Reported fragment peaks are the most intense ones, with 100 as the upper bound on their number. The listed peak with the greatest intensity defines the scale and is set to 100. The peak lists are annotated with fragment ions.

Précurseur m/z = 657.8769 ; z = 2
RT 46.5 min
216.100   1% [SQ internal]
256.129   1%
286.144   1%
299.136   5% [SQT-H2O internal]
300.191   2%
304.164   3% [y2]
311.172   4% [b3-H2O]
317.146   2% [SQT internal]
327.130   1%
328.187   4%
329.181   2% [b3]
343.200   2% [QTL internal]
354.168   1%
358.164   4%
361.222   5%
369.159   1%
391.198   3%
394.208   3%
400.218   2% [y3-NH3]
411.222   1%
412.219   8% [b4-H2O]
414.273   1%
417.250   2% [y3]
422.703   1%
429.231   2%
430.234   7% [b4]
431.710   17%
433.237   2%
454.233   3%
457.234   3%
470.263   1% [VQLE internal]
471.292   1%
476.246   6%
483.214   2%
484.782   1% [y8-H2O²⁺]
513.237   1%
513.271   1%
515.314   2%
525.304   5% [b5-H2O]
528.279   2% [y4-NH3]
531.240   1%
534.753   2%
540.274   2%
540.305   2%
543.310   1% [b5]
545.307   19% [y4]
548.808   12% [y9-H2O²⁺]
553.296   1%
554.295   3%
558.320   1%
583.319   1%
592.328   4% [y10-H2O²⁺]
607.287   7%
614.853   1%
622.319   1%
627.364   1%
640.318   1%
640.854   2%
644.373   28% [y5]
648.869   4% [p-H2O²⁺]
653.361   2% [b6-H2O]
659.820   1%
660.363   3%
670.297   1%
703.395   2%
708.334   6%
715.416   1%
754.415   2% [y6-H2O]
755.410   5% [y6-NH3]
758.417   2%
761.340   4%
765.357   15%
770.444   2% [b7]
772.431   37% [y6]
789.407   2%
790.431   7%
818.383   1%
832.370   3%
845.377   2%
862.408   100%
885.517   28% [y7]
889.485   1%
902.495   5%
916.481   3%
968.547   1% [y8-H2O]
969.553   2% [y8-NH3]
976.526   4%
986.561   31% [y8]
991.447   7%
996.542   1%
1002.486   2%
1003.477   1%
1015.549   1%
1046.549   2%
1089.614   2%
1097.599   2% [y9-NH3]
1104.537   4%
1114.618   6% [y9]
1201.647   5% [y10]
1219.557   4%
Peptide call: LSQTLQVQLER [confident]
Modifications: none
Molecular formula: C56H99N17O19
Monoisotopic mass: 1313.7303 Da
Matched intensity: 45%
Backbone bonds with an ion: 9 of 10
Taxon: Homo sapiens

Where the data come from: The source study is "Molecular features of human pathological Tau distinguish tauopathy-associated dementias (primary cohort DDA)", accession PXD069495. Sample source (organism): Homo sapiens. Recorded for this sample: material: cerebral cortex; clinical group: chronic traumatic encephalopathy; extract: sarkosyl-insoluble fraction. Cleavage enzyme: trypsin. What were the spectra measured on? timsTOF Pro.